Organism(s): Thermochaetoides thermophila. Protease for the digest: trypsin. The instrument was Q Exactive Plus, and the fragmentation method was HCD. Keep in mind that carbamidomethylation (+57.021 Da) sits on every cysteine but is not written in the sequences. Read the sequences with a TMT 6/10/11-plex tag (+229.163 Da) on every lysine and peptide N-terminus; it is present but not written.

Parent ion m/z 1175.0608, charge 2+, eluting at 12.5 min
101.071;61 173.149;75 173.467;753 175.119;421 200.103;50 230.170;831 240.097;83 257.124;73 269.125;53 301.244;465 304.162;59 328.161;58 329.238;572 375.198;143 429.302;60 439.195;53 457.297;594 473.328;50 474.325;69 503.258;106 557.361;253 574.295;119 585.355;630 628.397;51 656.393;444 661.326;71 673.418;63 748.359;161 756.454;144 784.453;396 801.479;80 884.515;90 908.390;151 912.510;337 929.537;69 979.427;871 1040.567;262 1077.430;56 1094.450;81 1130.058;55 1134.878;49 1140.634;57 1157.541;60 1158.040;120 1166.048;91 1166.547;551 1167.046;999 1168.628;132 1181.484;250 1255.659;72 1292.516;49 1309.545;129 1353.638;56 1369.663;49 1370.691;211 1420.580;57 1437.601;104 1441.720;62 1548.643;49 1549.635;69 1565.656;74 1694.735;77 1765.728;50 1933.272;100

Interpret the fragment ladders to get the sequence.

The precursor, m/z 1175.0608 with charge state 2+, has neutral mass 2348.107 Da.

y ions read from the C-terminal end; the starting point is water plus a proton (19.018):
y1 175.119: +156.101 = R
y2 304.162: +129.043 = E
y3 375.198: +71.036 = A
y4 503.258: +128.060 = Q
y5 574.295: +71.037 = A
y6 661.326: +87.031 = S
y7 748.359: +87.033 = S
y8 908.390: +160.031 = C(+57.02)
y9 979.427: +71.037 = A
y10 1094.450: +115.023 = D
y11 1181.484: +87.034 = S
y12 1309.545: +128.061 = Q
y13 1437.601: +128.056 = Q
y14 1565.656: +128.055 = Q
Beyond the last y ion, up to the whole peptide (MH+): 783.46 = unidentified residues

b ions: N-terminus first, starting mass one proton (1.007):
b1 329.238: +328.231 = V with the terminal +229.16
b2 457.297: +128.059 = Q
b3 585.355: +128.058 = Q
b4 656.393: +71.038 = A
b5 784.453: +128.060 = Q
b6 912.510: +128.057 = Q
b7 1040.567: +128.057 = Q
b8 1168.628: +128.061 = Q
b9 1255.659: +87.031 = S
b10 1370.691: +115.032 = D
b11 1441.720: +71.029 = A

This spectrum was matched to VQQAQQQQSDACSSAQAER, which has a computed mass of 2348.098 Da.

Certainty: 0.99
Fragment annotation:
p-17(2+) isotope: 1167.046
y9: 979.427
cleaved tag: 230.170
b3: 585.355
b2: 457.297
b1: 329.238
p-17(2+): 1166.547
a1: 301.244
b4: 656.393
y1: 175.119
b5: 784.453
b6: 912.510
b7: 1040.567
a3: 557.361
y11: 1181.484
b10: 1370.691
y7: 748.359
y8: 908.390
a5: 756.454
y3: 375.198
b8: 1168.628
y12: 1309.545
y5: 574.295
y4: 503.258
y13: 1437.601
p-18(2+): 1166.048
a6: 884.515
y10: 1094.450
y14: 1565.656
internal QQ: 257.124
b9: 1255.659
y6: 661.326
y14-17 isotope: 1549.635
b11: 1441.720
immonium Q: 101.071
a2: 429.302
y2: 304.162
internal QQA: 328.161
y13-17: 1420.580
a8: 1140.634
y10-17: 1077.430
a4: 628.397
internal QA: 200.103
y14-17: 1548.643
y12-17: 1292.516